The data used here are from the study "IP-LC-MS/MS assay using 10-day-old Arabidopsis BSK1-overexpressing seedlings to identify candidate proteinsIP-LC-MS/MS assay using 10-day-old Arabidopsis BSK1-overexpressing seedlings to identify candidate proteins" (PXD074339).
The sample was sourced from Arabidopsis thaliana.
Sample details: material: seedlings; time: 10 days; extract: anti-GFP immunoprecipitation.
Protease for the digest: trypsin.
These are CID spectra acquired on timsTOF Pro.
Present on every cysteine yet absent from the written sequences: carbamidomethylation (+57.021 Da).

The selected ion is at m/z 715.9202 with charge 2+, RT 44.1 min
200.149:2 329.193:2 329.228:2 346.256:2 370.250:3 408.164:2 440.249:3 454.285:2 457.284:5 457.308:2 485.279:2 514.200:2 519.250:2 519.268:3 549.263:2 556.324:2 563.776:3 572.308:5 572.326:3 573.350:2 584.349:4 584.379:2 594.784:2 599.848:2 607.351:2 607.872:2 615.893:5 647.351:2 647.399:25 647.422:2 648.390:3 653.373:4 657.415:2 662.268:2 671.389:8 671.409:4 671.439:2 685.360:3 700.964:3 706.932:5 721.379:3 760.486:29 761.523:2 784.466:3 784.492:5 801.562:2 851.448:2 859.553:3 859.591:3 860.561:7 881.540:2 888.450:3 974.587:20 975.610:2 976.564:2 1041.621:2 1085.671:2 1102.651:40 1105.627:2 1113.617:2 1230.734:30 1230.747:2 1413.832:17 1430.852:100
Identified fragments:
  329.228 b_3
  370.250 y_3-NH3
  440.249 b_4-NH3
  457.284 b_4
  485.279 int(LKQD)
  572.308 b_5
  607.351 y_10-NH3^2+
  647.399 y_5
  653.373 b_6-H2O
  671.389 b_6
  706.932 parent-H2O^2+
  760.486 y_6
  784.466 b_7
  859.553 y_7
  974.587 y_8
  1102.651 y_9
  1230.734 y_10
  1430.852 parent
Match: SLKQDVLPYLVR, probability 90%
Modifications: none | Theoretical neutral mass: 1429.8293 Da | Error: -2.4 ppm | Intensity explained: 69%